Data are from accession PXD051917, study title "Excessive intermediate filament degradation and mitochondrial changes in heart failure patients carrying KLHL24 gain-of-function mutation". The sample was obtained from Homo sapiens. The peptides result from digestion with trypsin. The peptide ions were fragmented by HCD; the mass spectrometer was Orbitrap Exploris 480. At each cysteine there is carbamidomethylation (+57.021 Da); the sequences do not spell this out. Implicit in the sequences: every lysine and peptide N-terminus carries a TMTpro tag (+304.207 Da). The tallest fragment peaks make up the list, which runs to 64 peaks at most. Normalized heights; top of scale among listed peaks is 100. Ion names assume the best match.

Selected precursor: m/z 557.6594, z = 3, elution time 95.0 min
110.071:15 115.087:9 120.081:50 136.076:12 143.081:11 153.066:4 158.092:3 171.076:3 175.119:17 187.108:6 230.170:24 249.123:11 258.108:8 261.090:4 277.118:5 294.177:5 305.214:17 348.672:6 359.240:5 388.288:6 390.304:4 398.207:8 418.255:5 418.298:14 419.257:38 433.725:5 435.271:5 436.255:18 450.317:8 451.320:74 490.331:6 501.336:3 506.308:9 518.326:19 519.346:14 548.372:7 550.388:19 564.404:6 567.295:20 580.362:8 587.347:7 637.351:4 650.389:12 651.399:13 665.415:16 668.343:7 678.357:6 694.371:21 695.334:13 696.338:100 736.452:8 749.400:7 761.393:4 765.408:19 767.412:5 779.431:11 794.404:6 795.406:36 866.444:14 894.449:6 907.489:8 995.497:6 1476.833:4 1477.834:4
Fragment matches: 305.214 intact tag, 390.304 a1, 418.298 b1, 451.320 y1, 501.336 b2-18, 519.346 b2, 580.362 y2, 650.389 b3, 651.399 y3, 779.431 b4, 907.489 b5
Possible identities: {"LTMEQIAEK": 0.99}
Mods: only the fixed ones | Formula: C61[13C]14H129N13[15N]4O22S | Mass error: -0.4 ppm | Share of listed intensity explained: 21% | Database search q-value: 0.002 | Protein: DNA-directed RNA polymerase II subunit RPB1 (POLR2A, P24928) | Observed mass: 1669.956 Da | Order taken from the database: none
Probable co-eluting peptide: NVCTEAGMFAIR/3 at m/z 558.29, with 175.119 y1, 359.240 y3, 506.308 y4, 518.326 b2, 637.351 y5, 678.357 b3, 694.371 y6, 765.408 y7, 894.449 y8, 995.497 y9